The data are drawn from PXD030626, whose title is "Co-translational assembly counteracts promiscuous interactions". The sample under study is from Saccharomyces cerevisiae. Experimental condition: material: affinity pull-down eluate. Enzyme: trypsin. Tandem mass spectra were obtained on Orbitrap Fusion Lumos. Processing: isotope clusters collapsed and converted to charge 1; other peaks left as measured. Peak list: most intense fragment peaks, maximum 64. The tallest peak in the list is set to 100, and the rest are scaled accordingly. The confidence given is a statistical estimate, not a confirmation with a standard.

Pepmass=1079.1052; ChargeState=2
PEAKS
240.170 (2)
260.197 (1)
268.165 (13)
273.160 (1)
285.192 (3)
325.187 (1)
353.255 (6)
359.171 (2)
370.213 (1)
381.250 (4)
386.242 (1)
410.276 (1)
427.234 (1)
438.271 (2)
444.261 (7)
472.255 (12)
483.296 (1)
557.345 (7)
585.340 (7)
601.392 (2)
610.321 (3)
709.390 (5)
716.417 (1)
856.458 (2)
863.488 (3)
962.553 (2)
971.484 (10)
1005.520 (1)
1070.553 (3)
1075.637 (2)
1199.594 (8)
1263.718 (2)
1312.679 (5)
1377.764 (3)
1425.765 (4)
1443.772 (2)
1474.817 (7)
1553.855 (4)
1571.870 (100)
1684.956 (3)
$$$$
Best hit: NPILENPKINEHKEQIIK (confidence 60%)
Labelled peaks: 260.197 -> y2, 325.187 -> b3, 410.276 -> a4, 438.271 -> b4